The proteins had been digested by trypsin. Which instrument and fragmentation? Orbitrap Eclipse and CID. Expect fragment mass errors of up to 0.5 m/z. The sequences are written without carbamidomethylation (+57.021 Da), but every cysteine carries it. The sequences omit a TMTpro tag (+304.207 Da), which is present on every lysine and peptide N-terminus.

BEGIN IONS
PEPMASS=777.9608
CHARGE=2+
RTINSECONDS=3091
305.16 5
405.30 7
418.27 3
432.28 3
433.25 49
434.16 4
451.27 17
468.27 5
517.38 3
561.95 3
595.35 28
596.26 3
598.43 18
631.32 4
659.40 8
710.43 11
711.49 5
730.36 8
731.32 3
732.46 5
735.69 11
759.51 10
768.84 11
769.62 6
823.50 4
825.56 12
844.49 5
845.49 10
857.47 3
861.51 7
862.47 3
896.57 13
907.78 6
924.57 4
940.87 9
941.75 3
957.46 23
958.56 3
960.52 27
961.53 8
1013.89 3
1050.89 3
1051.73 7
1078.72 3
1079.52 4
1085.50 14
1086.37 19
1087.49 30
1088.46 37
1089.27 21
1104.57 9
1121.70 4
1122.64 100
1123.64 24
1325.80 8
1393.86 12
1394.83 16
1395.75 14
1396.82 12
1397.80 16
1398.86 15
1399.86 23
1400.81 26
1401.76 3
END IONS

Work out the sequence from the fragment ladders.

Precursor at m/z 777.9608 and 2+, hence neutral mass 1553.907 Da.

y ladder, starting at 19.018 for water plus a proton, read from the C-terminus:
y1 451.27: +432.25 = K(+304.21)
y2 598.43: +147.16 = F
y3 711.49: +113.06 = L/I
y 825.56: +114.07 = a gap consistent with N, or G + G
y 896.57: +71.01 = A
y 1122.64: +226.07 = possibly E + P, or L/I + L/I
What is left from the last y ion to MH+: 432.27 = Q with the terminal +304.21

With a proton (1.007) as the starting point, the b ladder from the N-terminus reads:
b1 433.25: +432.24 = Q with the terminal +304.21
b3 659.40: +226.15 = possibly E + P, or L/I + L/I
b4 730.36: +70.96 = A
b 844.49: +114.13 = a gap consistent with N, or G + G
b 957.46: +112.97 = L/I
b 1104.57: +147.11 = F
Last b -> MH+ - H2O (whole peptide): 432.33 = K(+304.21)

Partial sequence: Q[gap 226.15]A[gap 114.13]LFK. Any L could be I.

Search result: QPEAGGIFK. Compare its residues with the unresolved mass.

- PE: calculated 226.095, observed 226.15
- GG: calculated 114.043, observed 114.13
Whole peptide: calculated 1553.906 Da, measured 1553.907.

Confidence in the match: 0.99
Ion assignments: 405.30 [a1]; 433.25 [b1]; 434.16 [b1 isotope]; 451.27 [y1]; 561.95 [y8++]; 598.43 [y2]; 631.32 [a3]; 659.40 [b3]; 711.49 [y3]; 730.36 [b4]; 731.32 [b4 isotope]; 768.84 [p-H2O++]; 825.56 [y5]; 844.49 [b6]; 896.57 [y6]; 957.46 [b7]; 958.56 [b7 isotope]; 1087.49 [b8-NH3]; 1104.57 [b8]; 1122.64 [y8]; 1123.64 [y8 isotope]